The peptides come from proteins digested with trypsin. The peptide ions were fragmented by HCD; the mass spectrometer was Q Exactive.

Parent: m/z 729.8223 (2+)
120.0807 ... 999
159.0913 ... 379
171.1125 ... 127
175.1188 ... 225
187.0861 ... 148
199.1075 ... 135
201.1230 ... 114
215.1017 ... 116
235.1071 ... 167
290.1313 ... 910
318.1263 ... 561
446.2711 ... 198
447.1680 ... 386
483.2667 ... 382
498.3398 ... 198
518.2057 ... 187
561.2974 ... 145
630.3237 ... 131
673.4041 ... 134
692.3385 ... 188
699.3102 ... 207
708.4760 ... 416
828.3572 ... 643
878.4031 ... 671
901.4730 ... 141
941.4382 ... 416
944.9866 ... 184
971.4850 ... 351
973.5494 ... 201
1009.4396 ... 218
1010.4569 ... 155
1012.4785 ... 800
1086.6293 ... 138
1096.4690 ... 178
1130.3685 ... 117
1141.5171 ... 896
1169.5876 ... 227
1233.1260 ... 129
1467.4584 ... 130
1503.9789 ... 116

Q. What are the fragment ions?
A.
175.1188  y1 +R
699.3102  y5
828.3572  y6 +E
941.4382  y7 +I
1012.4785  y8 +A
1141.5171  y9 +E
318.1263  b2 +MW
447.1680  b3 +E
518.2057  b4 +A
290.1313  a2
159.0913  imm. W

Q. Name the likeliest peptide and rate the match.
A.
#1 MWEAIETYMER (confident, 99%)